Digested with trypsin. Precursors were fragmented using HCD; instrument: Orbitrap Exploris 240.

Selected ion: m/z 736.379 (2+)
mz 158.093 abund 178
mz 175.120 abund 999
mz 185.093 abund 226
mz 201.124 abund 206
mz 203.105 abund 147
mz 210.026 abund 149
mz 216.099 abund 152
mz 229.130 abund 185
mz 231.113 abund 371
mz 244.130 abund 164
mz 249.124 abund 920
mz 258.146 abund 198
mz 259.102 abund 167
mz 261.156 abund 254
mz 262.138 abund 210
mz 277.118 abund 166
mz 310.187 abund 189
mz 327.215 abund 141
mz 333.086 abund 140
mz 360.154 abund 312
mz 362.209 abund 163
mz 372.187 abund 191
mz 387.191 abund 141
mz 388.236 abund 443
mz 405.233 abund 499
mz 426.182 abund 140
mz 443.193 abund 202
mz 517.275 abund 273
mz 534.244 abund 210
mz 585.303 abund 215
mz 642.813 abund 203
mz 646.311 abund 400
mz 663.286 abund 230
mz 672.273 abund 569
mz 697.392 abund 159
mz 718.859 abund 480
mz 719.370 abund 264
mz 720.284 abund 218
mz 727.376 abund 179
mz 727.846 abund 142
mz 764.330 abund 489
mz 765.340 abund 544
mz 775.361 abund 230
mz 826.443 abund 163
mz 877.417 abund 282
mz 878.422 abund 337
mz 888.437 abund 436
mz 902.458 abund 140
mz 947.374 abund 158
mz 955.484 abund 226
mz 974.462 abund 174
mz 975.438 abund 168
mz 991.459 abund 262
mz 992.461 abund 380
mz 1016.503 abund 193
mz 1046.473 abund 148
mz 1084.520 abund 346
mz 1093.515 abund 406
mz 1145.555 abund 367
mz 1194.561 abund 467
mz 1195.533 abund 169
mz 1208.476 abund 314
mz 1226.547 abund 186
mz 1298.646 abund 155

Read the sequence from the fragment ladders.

For the precursor at m/z 736.379 in charge state 2+, the neutral mass is 1470.743 Da.

y fragments, read from the C-terminus, starting with one water and one proton (19.018):
y1 175.120: +156.102 = R
y 388.236: +213.116 = a mass that would fit G + R, or N + V
y 517.275: +129.039 = E
y 646.311: +129.036 = E
y 775.361: +129.050 = E
y 888.437: +113.076 = L/I
y 1016.503: +128.066 = Q
y 1145.555: +129.052 = E
Delta mass, final y ion to intact peptide (MH+): 326.20 = a gap that this step does not resolve

b fragments, read from the N-terminus, starting with one proton (1.007):
b 327.215: +326.208 = a gap that this step does not resolve
b 697.392: +370.177 = a gap that this step does not resolve
b 826.443: +129.051 = E
b 955.484: +129.041 = E
b 1084.520: +129.036 = E

That gives (326.208 Da)EQLEEE(213.116 Da)R; these steps do not settle the rest. Leu and Ile weigh the same, so both are written L.

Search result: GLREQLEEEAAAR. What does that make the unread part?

The gap of 326.208 is GLR, calculated 326.207.
The gap of 213.116 is AAA, calculated 213.111.
Peptide mass: 1470.743 Da (calculated).

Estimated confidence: 99%
Ion assignments: y1 (175.12), y4 (388.24), y5 (517.28), y6 (646.31), y7 (775.36), y8 (888.44), y9 (1016.50), y10 (1145.56), b3 (327.22), b6 (697.39), b7 (826.44), b8 (955.48), b9 (1084.52), y1-NH3 (158.09), y2-NH3 (229.13), y11-NH3++ (642.81), b3-NH3 (310.19), b9-NH3++ (534.24), prec-H2O++ (727.38)